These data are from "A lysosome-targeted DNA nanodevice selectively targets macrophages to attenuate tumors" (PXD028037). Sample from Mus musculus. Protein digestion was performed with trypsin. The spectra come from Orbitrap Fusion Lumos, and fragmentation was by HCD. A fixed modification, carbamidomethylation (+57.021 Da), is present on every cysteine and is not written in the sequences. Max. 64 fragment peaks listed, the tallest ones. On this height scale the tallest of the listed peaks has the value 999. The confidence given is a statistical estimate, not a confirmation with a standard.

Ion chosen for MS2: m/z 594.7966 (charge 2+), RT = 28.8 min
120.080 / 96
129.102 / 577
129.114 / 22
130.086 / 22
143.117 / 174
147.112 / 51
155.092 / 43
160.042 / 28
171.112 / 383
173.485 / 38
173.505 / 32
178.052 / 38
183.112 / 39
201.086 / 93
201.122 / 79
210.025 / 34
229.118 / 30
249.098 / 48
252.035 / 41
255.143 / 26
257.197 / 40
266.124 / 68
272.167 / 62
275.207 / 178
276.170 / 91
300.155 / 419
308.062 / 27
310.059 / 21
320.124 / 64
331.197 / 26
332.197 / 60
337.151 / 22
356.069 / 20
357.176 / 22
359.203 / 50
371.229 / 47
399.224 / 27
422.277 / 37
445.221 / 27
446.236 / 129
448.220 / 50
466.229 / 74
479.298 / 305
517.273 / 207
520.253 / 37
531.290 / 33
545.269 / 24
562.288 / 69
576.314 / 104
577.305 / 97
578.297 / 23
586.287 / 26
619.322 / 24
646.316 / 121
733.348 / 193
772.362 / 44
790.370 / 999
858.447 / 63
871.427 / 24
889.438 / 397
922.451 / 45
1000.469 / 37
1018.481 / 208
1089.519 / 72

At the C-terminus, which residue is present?
It is arginine (R).

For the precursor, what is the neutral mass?
In daltons, 1187.579, from (m/z − 1.00728) × 2.

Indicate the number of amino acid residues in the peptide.
12 residues.

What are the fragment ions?
* 129.114 = immonium R
* 143.117 = a2
* 171.112 = b2
* 201.086 = internal AE
* 201.122 = internal EV-CO
* 229.118 = internal EV
* 255.143 = y2-NH3
* 300.155 = b3
* 357.176 = internal AEVG
* 359.203 = y3
* 371.229 = a4
* 399.224 = b4
* 445.221 = y9 2+
* 446.236 = y4
* 517.273 = y5
* 586.287 = precursor-NH3 2+
* 646.316 = y6
* 733.348 = y7
* 772.362 = y8-H2O
* 790.370 = y8
* 871.427 = y9-H2O
* 889.438 = y9
* 1000.469 = y10-H2O
* 1018.481 = y10
* 1089.519 = y11

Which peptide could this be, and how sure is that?
VAEVGSEASSPR (99%)

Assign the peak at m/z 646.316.
Identity of m/z 646.316: y6 - the last 6 residues (EASSPR), charge 1+.